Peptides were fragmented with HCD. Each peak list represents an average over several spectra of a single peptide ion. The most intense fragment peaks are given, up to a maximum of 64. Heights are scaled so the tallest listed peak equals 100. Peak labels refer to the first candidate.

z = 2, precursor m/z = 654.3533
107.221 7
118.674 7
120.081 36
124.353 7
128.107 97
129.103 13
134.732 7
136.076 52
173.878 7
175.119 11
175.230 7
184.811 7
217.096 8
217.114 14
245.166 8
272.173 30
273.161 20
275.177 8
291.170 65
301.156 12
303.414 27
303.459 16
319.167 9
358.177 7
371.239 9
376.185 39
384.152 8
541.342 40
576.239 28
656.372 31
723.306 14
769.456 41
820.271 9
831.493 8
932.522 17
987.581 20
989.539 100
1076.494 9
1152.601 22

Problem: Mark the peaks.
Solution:
* 989.539 = y9
* 128.107 = a1
* 291.170 = a2
* 136.076 = imm(Y)
* 769.456 = y7
* 541.342 = y5
* 376.185 = b3
* 656.372 = y6
* 272.173 = y2
* 1152.601 = y10
* 932.522 = y8
* 301.156 = b2-H2O
* 175.119 = y1
* 319.167 = b2
* 371.239 = y3
* 384.152 = internal YGY
* 358.177 = b3-H2O

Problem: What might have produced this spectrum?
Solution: (+42.01)-LYGYLDGLVPR (confidence 99%)

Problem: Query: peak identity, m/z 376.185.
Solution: The peak at m/z 376.185 comes from b3, that is, the first 3 residues (LYG), charge 1+.

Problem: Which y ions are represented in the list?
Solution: y1, y2, y3, y5, y6, y7, y8, y9 and y10.

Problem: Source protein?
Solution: Pimeloyl-[acyl-carrier protein] methyl ester esterase (bioH, P13001), residues 202 to 212.

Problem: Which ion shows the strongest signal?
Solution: The signal at m/z 989.539 is annotated y9: the last 9 residues (GYLDGLVPR), charge 1+.